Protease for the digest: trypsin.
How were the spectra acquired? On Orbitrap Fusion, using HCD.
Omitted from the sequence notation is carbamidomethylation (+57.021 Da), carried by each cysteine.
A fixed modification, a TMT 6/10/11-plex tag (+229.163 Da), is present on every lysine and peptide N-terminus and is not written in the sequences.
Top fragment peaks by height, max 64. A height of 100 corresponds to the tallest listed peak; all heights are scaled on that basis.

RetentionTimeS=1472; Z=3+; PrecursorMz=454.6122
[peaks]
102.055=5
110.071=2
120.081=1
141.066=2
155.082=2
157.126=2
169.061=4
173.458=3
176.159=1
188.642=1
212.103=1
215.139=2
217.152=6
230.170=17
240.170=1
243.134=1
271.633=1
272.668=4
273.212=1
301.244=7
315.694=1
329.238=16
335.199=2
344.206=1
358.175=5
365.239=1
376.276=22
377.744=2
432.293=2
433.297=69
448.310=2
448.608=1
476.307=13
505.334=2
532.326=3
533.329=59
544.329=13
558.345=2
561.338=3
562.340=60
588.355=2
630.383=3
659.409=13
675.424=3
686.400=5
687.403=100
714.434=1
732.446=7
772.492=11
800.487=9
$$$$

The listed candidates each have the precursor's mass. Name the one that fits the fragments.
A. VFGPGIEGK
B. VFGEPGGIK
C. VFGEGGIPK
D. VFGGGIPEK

Candidate A, VFGPGIEGK. Matched b and y ions: 13 for A, 5 for B, 5 for C and 5 for D.

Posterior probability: 0.99
Interpreted peaks: Imm-E (102.055), Imm-F (120.081), int GP (155.082), y1(2+) (188.642), int GPG (212.103), int IE-28 (215.139), y2(2+) (217.152), whole tag (230.170), int IE (243.134), y3-18(2+) (272.668), a1 (301.244), b1 (329.238), y1 (376.276), y2 (433.297), a2 (448.310), precursor-18(3+) (448.608), b2 (476.307), a3 (505.334), b3 (533.329), y3-18 (544.329), y3 (562.340), b4 (630.383), a5 (659.409), y4 (675.424), b5 (687.403), y5-18 (714.434), y5 (732.446), a6 (772.492), b6 (800.487)